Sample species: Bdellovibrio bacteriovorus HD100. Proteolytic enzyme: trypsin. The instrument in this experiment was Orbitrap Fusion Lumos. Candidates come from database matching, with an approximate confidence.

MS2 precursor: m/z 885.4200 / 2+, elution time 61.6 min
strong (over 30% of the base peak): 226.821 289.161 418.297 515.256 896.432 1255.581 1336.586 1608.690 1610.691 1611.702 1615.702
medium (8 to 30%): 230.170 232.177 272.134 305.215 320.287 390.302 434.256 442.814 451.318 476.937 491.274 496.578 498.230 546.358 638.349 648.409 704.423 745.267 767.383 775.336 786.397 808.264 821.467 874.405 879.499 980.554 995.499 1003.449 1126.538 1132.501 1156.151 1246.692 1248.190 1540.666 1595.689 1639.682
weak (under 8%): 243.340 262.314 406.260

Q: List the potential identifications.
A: (tmtpro)-EGFEEVMEPENR (prob. 99%)

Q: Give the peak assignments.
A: 272.13 is y2-NH3, 289.16 is y2, 305.22 is intact tag, 406.26 is a1, 434.26 is b1, 491.27 is b2, 498.23 is y4-NH3, 515.26 is y4, 638.35 is b3, 767.38 is b4, 775.34 is y6, 874.41 is y7, 896.43 is b5, 995.50 is b6, 1003.45 is y8, 1126.54 is b7, 1132.50 is y9, 1255.58 is b8, 1336.59 is y11

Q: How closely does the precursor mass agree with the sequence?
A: Against the calculated m/z of 885.4204, the error is -0.5 ppm.